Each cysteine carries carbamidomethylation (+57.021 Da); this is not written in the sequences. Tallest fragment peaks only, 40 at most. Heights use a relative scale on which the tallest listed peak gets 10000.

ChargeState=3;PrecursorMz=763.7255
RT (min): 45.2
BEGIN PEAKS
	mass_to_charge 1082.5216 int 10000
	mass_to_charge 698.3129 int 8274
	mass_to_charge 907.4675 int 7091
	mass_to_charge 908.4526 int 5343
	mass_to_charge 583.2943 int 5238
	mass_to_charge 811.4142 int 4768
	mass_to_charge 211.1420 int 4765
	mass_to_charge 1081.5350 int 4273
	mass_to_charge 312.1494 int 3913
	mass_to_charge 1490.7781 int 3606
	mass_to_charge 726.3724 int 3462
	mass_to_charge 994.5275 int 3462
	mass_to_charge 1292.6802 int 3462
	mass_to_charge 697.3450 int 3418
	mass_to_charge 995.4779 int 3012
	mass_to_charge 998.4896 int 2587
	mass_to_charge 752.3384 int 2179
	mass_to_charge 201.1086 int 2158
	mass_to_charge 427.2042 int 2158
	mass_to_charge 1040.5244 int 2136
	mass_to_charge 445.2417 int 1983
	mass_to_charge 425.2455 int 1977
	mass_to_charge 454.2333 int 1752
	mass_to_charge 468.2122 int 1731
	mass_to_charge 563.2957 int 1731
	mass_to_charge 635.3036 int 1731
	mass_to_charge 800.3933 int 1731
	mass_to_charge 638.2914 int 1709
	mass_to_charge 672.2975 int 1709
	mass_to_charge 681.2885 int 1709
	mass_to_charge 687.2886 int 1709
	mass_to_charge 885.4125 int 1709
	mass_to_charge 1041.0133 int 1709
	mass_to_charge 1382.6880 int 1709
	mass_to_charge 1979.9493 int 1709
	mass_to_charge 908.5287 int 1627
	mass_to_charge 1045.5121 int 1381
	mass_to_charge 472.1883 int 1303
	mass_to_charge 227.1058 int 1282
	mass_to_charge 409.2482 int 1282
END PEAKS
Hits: {"LPVDCSKPTPLSSPLNGVHDR": "very strong"}
Modified residues: only the fixed ones; Elemental formula: C98H161N29O32S; Monoisotopic mass: 2288.1583 Da; Explained intensity: 32%; Precursor neutral mass: 2288.155 Da
Ions assigned: 211.14 = b2; 427.20 = y3; 454.23 = y8++; 583.29 = y5; 672.30 = b6; 697.35 = y6; 800.39 = b7; 907.47 = y8; 998.49 = b9; 1081.54 = y10; 1382.69 = b13; 1979.95 = y18

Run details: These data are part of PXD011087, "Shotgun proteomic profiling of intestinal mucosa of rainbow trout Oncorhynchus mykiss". The sample was sourced from Oncorhynchus mykiss. Rainbow trout were bath-exposed to Yersinia ruckeri biotype 1 (CSF007-82) or biotype 2 (A7959-11), or mock-exposed to sterile broth, and the posterior intestinal mucosa was sampled to profile proteome changes. Pools of three fish form three biological replicates per group; these runs are the information-dependent acquisition runs at 3 days post exposure. Conditions of this sample: material: posterior intestinal mucosa; treatment: Yersinia ruckeri biotype 2 (A7959-11) bath exposure; time: 3 days post exposure; extract: FASP tryptic digest. Digest: trypsin. MS instrument: TripleTOF 5600.